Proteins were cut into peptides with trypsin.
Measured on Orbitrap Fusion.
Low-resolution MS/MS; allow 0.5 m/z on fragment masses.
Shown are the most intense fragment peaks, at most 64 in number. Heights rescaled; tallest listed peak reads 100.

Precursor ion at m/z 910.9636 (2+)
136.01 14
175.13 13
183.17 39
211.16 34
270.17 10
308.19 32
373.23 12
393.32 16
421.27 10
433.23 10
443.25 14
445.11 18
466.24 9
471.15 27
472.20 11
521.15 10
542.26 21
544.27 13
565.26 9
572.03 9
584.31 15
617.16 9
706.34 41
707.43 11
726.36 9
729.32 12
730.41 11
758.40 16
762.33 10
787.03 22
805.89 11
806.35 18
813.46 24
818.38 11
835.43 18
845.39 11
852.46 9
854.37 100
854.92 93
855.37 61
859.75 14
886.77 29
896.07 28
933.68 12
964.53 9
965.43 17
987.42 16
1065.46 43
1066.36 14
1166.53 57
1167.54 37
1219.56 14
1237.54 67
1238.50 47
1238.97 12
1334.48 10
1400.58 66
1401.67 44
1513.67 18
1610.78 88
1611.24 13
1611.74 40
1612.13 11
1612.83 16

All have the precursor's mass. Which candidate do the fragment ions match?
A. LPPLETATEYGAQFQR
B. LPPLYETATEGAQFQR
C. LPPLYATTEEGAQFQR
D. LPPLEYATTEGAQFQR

Best fit: C
Matched b and y fragment ions: 10 for A, 13 for B, 16 for C and 11 for D.

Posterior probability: 99%
Peak annotations:
854.37,y15++
1610.78,y14
1237.54,y11
1400.58,y12
1166.53,y10
1238.50,y11 isotope
1401.67,y12 isotope
1065.46,y9
706.34,y6
183.17,a2
1167.54,y10 isotope
211.16,b2
308.19,b3
806.35,y14++
835.43,y7
1513.67,y13
393.32,a4
584.31,b5
136.01,imm Y
1219.56,y11-H2O
1066.36,y9 isotope
175.13,y1
707.43,y6 isotope
818.38,y7-NH3
845.39,y15-H2O++
421.27,b4
433.23,y3-NH3
964.53,y8